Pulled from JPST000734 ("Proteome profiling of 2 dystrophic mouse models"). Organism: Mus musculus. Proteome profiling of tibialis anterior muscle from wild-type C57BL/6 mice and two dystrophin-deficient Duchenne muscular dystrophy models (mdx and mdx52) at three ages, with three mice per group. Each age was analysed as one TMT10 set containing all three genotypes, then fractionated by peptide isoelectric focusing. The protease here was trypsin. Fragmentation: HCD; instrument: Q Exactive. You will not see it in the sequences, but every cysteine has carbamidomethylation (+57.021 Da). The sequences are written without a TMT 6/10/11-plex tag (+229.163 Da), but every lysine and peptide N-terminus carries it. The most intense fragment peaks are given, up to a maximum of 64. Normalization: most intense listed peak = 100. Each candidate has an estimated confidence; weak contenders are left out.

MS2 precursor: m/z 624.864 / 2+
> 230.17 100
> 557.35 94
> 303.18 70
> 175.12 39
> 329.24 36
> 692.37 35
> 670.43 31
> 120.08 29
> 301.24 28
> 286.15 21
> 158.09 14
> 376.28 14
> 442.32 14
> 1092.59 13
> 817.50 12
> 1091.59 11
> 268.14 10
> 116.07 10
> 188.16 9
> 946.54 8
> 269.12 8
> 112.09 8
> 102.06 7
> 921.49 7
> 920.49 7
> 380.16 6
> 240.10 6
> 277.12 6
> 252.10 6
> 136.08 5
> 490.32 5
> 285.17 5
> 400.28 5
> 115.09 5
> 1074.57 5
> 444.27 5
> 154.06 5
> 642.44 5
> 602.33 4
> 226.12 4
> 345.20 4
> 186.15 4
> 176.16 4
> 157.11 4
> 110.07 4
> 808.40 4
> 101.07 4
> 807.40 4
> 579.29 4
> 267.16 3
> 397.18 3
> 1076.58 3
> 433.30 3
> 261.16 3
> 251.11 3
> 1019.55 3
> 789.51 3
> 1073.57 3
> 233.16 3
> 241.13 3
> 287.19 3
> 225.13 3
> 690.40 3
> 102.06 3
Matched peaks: y1 = 175.12; y2 = 303.18; y4 = 579.29; y5 = 692.37; y6 = 807.40; y7 = 920.49; b1 = 329.24; b2 = 442.32; b3 = 557.35; b4 = 670.43; b5 = 817.50; b6 = 946.54; y1-H2O = 157.11; y1-NH3 = 158.09; y2-H2O = 285.17; y2-NH3 = 286.15; a1 = 301.24; a4 = 642.44; a5 = 789.51; int(IF-CO) = 233.16; int(IF) = 261.16; int(FE) = 277.12; imm(Q) = 101.07; imm(E) = 102.06; imm(R-NH3) = 112.09; imm(F) = 120.08; cleaved tag = 230.17; y6 M+1 = 808.40; y7 M+1 = 921.49
Proposed peptide: VLDIFEQR (very high, 99%)
Matched intensity: 76%
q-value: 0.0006
Protein: Rho guanine nucleotide exchange factor 40 (Arhgef40, Q3UPH7)
Protein positions: 851-858
Precursor neutral mass: 1247.713 Da
Order not fixed by the main ion series: none